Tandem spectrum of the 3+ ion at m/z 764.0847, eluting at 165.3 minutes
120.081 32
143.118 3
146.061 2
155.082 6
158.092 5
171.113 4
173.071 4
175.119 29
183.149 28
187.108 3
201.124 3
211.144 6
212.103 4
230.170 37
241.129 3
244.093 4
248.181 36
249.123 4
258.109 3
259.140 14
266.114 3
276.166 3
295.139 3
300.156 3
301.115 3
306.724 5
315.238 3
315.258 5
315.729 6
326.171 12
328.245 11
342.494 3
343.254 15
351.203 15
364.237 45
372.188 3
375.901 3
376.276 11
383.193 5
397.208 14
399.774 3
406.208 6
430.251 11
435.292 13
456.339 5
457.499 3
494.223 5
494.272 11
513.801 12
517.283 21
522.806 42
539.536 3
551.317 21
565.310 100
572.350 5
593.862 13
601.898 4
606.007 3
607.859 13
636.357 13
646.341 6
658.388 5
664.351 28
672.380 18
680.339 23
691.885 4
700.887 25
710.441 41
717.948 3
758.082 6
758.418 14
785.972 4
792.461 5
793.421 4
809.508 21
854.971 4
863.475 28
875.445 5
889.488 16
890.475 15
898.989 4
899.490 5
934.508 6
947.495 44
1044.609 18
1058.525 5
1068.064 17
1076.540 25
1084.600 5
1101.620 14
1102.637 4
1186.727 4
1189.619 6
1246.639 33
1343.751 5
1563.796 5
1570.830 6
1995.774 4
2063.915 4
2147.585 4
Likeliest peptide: [TMT6plex]-LIRDVW[Dioxidation]GIEGPIDAAFTR
Conf.: 0.90
Modified residues: a TMT 6/10/11-plex tag on the N-terminus and dioxidation on W6
Calculated monoisotopic mass: 2289.2320 Da
Precursor mass error: +0.1 ppm
Cleavages seen: 16 of 17
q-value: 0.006
Source protein: Vitronectin (VTN, P04004)
Identified fragments: 175.119: y1 +R | 276.166: y2 +T | 494.272: y4 +AF | 565.310: y5 +A | 680.339: y6 +D | 793.421: y7 +I | 890.475: y8 +P | 947.495: y9 +G | 1076.540: y10 +E | 1189.619: y11 +I | 1246.639: y12 +G | 343.254: b1 +[TMT6plex]-L | 456.339: b2 +I | 306.724: b3^2 +R | 364.237: b4^2 +D | 1044.609: b6 +VW[Dioxidation] | 522.806: b6^2 | 1101.620: b7 +G | 551.317: b7^2 | 607.859: b8^2 +I | 1343.751: b9 +E | 672.380: b9^2 | 700.887: b10^2 +G | 863.475: b13^2 +PID | 898.989: b14^2 +A | 934.508: b15^2 +A | 158.092: y1-NH3 | 259.140: y2-NH3 | 406.208: y3-NH3 | 1058.525: y10-H2O | 710.441: b4-NH3 | 809.508: b5-NH3 | 513.801: b6-H2O^2 | 1084.600: b7-NH3 | 691.885: b10-H2O^2 | 315.258: a1 | 758.082: precursor-H2O^3 | 143.118: internal-GI-CO | 155.082: internal-GP | 171.113: internal-GI | 183.149: internal-PI-CO | 211.144: internal-PI | 249.123: internal-FT | 258.109: internal-DAA | 300.156: internal-GIE | 326.171: internal-PID | 383.193: internal-GPID | 397.208: internal-IEGP | 120.081: immonium F | 230.170: cleaved tag | 758.418: precursor-H2O^3 M+1 | 899.490: b14^2 M+1

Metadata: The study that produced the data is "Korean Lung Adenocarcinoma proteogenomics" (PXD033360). The biological source of the sample is Homo sapiens. Experimental condition: material: lung tissue; clinical group: never-smoker lung adenocarcinoma without EGFR or ALK alteration; extract: tryptic peptides, high-pH reversed-phase fraction, global proteome; fraction: 5. Proteins were proteolysed with trypsin. The fragmentation method was HCD, and the measurements were made on Q Exactive.